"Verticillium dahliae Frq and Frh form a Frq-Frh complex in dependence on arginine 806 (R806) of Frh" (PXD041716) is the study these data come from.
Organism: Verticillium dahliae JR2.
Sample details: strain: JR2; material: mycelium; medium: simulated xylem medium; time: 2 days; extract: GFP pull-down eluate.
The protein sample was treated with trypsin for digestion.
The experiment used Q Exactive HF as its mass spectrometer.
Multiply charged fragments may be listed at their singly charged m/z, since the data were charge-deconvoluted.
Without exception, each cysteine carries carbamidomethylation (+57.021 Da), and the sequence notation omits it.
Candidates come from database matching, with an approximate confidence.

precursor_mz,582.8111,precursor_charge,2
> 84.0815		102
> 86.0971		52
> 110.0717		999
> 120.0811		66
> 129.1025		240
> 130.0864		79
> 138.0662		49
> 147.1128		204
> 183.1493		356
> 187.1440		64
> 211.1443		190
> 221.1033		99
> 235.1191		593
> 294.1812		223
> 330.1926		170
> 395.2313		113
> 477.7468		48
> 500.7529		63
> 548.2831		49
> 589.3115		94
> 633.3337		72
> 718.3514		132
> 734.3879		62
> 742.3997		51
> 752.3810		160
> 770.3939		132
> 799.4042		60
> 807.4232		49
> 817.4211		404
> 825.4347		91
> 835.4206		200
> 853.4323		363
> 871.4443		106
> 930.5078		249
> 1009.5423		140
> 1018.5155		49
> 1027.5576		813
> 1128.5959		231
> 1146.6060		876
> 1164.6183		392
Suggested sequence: HPIVEGHTFK - very high
Modifications: none; Calculated monoisotopic mass: 1163.6087 Da; Bonds covered: 9 of 9; Precursor neutral mass: 1163.608 Da
Fragment annotation:
147.1128	y1
294.1812	y2
395.2313	y3
589.3115	y5
718.3514	y6
817.4211	y7
930.5078	y8
1027.5576	y9
235.1191	b2
633.3337	b6
770.3939	b7
871.4443	b8
1018.5155	b9
129.1025	y1-H2O
130.0864	y1-NH3
799.4042	y7-H2O
1009.5423	y9-H2O
330.1926	b3-H2O
752.3810	b7-H2O
853.4323	b8-H2O
500.7529	b9-H2O^2
742.3997	a7
1164.6183	prec
183.1493	PI-CO internal
211.1443	PI internal
84.0815	imm K-NH3
86.0971	imm L/I
110.0717	imm H
120.0811	imm F